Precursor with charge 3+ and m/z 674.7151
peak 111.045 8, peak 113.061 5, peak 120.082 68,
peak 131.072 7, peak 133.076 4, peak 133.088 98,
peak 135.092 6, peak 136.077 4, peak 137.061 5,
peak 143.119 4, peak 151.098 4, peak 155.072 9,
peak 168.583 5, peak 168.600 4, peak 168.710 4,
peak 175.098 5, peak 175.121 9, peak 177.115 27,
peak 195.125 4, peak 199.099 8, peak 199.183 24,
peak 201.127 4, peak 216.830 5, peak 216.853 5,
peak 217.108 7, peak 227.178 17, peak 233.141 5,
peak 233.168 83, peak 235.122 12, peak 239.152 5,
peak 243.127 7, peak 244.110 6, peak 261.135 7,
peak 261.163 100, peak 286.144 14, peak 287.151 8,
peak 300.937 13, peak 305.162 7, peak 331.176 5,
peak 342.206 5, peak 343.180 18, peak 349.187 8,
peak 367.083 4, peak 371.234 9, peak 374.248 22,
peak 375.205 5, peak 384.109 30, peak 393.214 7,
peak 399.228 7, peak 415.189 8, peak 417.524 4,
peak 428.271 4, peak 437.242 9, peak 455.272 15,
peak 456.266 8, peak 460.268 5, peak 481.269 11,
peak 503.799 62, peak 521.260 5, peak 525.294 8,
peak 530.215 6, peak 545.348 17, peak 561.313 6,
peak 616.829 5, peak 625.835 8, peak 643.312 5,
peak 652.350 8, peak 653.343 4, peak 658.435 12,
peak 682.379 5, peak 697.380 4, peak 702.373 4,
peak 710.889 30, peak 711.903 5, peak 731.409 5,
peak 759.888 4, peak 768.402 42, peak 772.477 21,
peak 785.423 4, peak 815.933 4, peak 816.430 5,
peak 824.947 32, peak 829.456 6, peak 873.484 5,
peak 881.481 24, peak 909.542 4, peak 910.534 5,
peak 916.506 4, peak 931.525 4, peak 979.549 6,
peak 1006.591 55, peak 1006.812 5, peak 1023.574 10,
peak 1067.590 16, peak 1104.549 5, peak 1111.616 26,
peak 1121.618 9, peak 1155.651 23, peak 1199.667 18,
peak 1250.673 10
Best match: FLILDGIEDPHNLGSILR
P(correct): 99%
Modifications: none | Elemental formula: C92H148N24O27 | Calculated monoisotopic mass: 2021.0946 Da | Precursor error: +14.3 ppm | Matched intensity: 56% | Bonds covered: 13 of 17 | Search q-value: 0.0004 | Specificity: one end was not made by the enzyme
Annotated peaks:
y(1)	175.121
y(5)	545.348
y(6)	658.435
y(7)	772.477
y(8)	909.542
y(8)++	455.272
y(9)	1006.591
y(9)++	503.799
y(10)	1121.618
y(10)++	561.313
y(11)	1250.673
y(12)++	682.379
y(13)++	710.889
y(14)++	768.402
y(15)++	824.947
y(16)++	881.481
b(2)	261.163
b(3)	374.248
b(11)++	625.835
y(13)-NH3++	702.373
y(14)-NH3++	759.888
y(15)-H2O++	815.933
y(15)-NH3++	816.430
b(11)-H2O++	616.829
a(2)	233.168
int(LI-CO)	199.183
int(SI)	201.127
int(LI)	227.178
int(PH)	235.122
int(LDG)	286.144
int(ILD)	342.206
int(LGSI)	371.234
int(ILDG)	399.228
int(DGIE)	415.189
imm(F)	120.082

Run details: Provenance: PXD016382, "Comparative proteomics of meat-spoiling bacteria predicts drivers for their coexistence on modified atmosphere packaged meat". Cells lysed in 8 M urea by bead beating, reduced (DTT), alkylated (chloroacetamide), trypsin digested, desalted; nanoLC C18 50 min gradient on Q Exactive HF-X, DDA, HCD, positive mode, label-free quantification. The sample: material: bacterial cells; medium: meat simulation medium; time: exponential growth phase. The digest was prepared with trypsin. MS2 spectra: HCD, acquired on Q Exactive HF-X.